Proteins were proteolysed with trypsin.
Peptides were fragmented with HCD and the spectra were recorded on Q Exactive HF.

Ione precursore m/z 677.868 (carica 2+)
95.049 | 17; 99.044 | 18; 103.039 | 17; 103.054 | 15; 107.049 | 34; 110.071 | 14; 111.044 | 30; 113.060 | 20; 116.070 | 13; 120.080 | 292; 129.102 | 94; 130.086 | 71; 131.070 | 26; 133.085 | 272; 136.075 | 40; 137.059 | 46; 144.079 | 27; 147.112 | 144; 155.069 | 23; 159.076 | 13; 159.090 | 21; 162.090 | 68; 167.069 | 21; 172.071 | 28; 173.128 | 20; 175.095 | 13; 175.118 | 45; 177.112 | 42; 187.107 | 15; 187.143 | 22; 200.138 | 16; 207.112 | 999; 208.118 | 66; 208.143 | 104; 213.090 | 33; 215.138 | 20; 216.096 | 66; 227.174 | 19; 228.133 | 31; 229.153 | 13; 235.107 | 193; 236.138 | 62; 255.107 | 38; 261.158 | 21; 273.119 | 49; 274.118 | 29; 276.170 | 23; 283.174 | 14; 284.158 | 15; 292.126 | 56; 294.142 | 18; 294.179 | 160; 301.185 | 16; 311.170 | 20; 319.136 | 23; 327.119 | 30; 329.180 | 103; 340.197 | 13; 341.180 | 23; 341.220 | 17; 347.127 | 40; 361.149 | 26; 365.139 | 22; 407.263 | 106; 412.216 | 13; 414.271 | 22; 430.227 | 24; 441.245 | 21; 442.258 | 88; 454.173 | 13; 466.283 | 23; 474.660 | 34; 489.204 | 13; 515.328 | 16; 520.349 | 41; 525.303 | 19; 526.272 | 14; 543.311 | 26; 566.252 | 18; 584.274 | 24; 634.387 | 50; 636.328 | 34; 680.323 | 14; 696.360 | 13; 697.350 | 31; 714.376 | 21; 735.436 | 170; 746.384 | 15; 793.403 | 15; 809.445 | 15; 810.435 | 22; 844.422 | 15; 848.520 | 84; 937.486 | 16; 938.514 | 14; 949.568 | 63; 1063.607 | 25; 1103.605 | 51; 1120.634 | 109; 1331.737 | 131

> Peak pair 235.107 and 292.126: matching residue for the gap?
Here the gap is 57.019, a match for glycine (G) with its residue mass of 57.021.

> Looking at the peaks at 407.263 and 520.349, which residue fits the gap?
It works out to 113.086, which fits leucine or isoleucine (L/I) (residue mass 113.084).

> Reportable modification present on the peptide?
No.

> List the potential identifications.
SFGNTLTNILFK (90%)

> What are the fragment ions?
ion	m/z
y1	147.112
y2	294.179
y3	407.263
y4	520.349
y5	634.387
y6	735.436
y7	848.520
y8	949.568
y9	1063.607
y10	1120.634
b2	235.107
b3	292.126
y1-H2O	129.102
y1-NH3	130.086
y2-H2O	276.170
y8-H2O++	466.283
y10-NH3	1103.605
b3-H2O	274.118
b5-H2O	489.204
a2	207.112
int. GN	172.071
int. TL-CO	187.143
int. NI-CO	200.138
int. TL	215.138
int. NT	216.096
int. IL	227.174
int. NI	228.133
int. GNT-H2O	255.107
int. LF	261.158
int. GNT	273.119
int. NTL-H2O	311.170
int. FGN	319.136
int. NTL	329.180
int. NIL	341.220
int. NTLT	430.227
imm. F	120.080

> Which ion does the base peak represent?
That peak, m/z 207.112, is a2: the first 2 residues (SF), charge 1+, minus CO.

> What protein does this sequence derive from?
Pfmc-2TM Maurer's cleft two transmembrane protein (PF3D7_1101700, Q8IIY1), residues 54 to 65 (other genes whose proteins hold it: 1).

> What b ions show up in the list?
b2 and b3.

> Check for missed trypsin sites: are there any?
It has none.